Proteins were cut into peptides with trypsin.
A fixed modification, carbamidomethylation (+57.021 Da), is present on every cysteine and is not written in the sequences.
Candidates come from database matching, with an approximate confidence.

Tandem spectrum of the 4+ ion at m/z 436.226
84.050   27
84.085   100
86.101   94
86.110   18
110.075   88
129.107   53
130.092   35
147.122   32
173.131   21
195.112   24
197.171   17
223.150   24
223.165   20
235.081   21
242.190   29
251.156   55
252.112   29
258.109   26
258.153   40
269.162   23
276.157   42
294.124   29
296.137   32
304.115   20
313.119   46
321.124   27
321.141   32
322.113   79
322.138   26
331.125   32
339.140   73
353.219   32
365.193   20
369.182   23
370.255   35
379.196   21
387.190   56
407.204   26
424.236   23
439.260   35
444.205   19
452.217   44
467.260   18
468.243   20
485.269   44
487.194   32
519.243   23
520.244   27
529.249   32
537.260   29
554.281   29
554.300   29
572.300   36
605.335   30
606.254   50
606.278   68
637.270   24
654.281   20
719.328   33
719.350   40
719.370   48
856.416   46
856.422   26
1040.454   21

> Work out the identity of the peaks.
int SNH at 339.140 | y5 at 606.278 | y3-17 at 387.190 | y7 at 856.416 | b4 at 485.269 | y2 at 276.157 | y6 at 719.350 | b5 at 572.300 | int QDS at 331.125 | b3-17 at 353.219 | y9(2+) at 529.249 | b5-18 at 554.300 | b2 at 242.190 | y9-18(2+) at 520.244 | y4 at 519.243 | y9-17 at 1040.454 | int NHL at 365.193 | b4-17 at 468.243 | b4-18 at 467.260

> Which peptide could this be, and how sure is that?
KLQDSISNHLSDQEK
Confidence in the match: 99%

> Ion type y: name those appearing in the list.
y2, y4, y5, y6, y7 and y9.

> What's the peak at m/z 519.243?
The annotation at m/z 519.243 is y4, which stands for the last 4 residues (DQEK), charge 1+.

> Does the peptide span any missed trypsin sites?
1 missed, following K1.

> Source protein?
L-glutamate gamma-semialdehyde dehydrogenase (ECC12_03410, A0A438PVJ9, Helicobacter pylori), residues 14 to 28; it is shared, with other genes numbering 2.